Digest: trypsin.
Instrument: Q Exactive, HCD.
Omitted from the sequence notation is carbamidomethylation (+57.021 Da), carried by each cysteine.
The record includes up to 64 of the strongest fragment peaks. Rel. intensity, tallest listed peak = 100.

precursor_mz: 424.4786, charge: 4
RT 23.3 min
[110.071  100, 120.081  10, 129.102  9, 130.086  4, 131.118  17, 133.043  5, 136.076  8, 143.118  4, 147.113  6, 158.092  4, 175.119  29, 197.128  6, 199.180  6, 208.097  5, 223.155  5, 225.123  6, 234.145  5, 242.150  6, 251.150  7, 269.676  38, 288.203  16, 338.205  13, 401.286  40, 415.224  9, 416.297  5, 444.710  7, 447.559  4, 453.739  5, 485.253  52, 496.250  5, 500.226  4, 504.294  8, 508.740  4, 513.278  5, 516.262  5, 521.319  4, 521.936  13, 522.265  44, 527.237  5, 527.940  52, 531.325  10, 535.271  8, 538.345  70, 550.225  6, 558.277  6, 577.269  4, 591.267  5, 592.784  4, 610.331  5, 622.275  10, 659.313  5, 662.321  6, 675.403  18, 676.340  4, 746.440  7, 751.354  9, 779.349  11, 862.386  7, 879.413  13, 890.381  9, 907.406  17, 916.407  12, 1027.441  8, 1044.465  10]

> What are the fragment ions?
y1 = 175.12, y2 = 288.20, y3 = 401.29, y4 = 538.35, y4^2 = 269.68, y5 = 675.40, y5^2 = 338.21, y6 = 746.44, y7^2 = 453.74, y8^2 = 535.27, y9^2 = 592.78, y10^3 = 447.56, y11^3 = 485.25, y12^3 = 527.94, b2 = 242.15, y1-17 = 158.09, y4-17 = 521.32, y10-17^2 = 662.32, b2-17 = 225.12, internal HL-28 = 223.16, internal HL = 251.15, internal QLRD = 513.28, immonium H = 110.07, immonium C(cam) = 133.04, immonium Y = 136.08

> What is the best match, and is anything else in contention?
LQLRDYCAHHLIR
Assignment confidence: confident